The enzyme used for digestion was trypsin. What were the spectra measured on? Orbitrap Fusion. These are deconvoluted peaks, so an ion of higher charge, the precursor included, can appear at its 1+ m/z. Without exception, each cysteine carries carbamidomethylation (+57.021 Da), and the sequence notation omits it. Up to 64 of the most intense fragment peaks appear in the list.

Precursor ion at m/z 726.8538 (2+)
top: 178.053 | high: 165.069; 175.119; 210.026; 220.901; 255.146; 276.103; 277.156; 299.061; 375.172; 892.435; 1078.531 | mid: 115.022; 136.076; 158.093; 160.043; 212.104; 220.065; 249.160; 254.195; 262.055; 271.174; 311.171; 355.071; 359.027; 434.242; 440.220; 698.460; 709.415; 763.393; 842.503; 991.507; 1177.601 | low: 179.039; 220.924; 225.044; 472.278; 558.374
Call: M(+15.99)QVSVESTSALER
Conf.: 99%
Elemental formula: C58H101N17O24S; Monoisotopic mass: 1451.6926 Da; Mass error: +0.3 ppm; Share of listed intensity explained: 31%; Cleavages seen: 6 of 12; Order not shown by the fragments: M1-Q2, S7-E12
Labelled peaks:
  175.119 y(1)+
  763.393 y(7)+
  892.435 y(8)+
  991.507 y(9)+
  1078.531 y(10)+
  1177.601 y(11)+
  276.103 b(2)+
  375.172 b(3)+
  158.093 y(1)-NH3+
  212.104 b(2)-CH4SO+
  311.171 b(3)-CH4SO+